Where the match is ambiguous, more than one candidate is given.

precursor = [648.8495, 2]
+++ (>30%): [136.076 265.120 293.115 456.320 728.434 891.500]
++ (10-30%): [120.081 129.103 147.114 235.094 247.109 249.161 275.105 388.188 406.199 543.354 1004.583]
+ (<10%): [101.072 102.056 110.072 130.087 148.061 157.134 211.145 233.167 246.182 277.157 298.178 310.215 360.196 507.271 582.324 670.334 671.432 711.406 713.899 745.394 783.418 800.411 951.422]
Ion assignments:
y7	728.434
y8	891.500
a2	265.120
b2	293.115
immonium Y	136.076
y4	456.320
y9	1004.583
y1-18	129.103
y5	543.354
y1	147.114
int(YL-28)	249.161
b2-18	275.105
b3	406.199
b3-18	388.188
y1-17	130.087
y2	246.182
a1	102.056
immonium Q	101.072
int(YL)	277.157
int(PLV)	310.215
int(SPL)	298.178
y7-17	711.406
int(PL)	211.145
Potential peptides:
  EYLYGQSPLVK (prob. 99%)
Monoisotopic mass: 1295.6762 Da | Share of listed intensity explained: 80% | Backbone bonds with an ion: 7 of 10 | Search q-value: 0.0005 | Species: Acididesulfobacillus acetoxydans | Neutral mass: 1295.684 Da

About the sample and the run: The sample comes from Acididesulfobacillus acetoxydans. Recorded for this sample: strain: DSM 29876; material: cells; medium: anoxic basal medium with glycerol and yeast extract; time: mid-exponential phase; treatment: sulfate as electron acceptor (20 mM sulfate). Digested with trypsin. Peptides were fragmented with HCD and the spectra were recorded on Orbitrap Exploris 480.